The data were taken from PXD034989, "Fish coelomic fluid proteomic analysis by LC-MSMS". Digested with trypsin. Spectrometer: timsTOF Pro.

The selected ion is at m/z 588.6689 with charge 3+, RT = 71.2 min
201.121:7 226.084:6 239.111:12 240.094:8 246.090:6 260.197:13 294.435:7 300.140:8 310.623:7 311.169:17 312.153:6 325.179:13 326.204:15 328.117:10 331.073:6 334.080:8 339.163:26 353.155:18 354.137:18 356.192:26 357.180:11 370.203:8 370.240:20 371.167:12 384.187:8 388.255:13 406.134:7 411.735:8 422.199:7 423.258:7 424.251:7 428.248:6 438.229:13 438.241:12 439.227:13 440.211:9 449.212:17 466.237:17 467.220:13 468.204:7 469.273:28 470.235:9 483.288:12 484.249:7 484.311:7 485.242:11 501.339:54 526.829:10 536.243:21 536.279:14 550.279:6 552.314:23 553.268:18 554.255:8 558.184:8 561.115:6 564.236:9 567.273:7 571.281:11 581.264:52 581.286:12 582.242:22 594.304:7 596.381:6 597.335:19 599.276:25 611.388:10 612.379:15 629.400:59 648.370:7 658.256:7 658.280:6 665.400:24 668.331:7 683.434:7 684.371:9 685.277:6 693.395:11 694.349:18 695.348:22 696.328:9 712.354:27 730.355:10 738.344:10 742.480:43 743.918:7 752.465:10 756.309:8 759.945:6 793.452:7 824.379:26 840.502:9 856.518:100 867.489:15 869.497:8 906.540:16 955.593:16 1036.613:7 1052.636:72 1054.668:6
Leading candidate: EVQQNIPVNLQIQLK 0.99
PTMs: none | Theoretical neutral mass: 1762.9941 Da | Error: -5.2 ppm | Share of listed intensity explained: 55% | Backbone bonds with an ion: 11 of 14
Ions assigned:
856.52  y7
1052.64  y9
629.40  y5
501.34  y4
581.26  b5-H2O
742.48  y6
469.27  int NLQI
712.35  b6
356.19  int VQQ
339.16  b3-H2O
599.28  b5
665.40  int PVNLQI
552.31  int PVNLQ
695.35  b6-NH3
582.24  b5-NH3
694.35  b6-H2O
311.17  int PVN
955.59  y8
612.38  y5-NH3
467.22  b4-H2O
388.26  y3
260.20  y2
371.17  int QQN
357.18  b3
571.28  a5
485.24  b4
526.83  y9²⁺
470.24  int VQQN
684.37  a6
484.31  y4-NH3
484.25  int QQNI
201.12  a2
468.20  b4-NH3
759.95  y13-NH3²⁺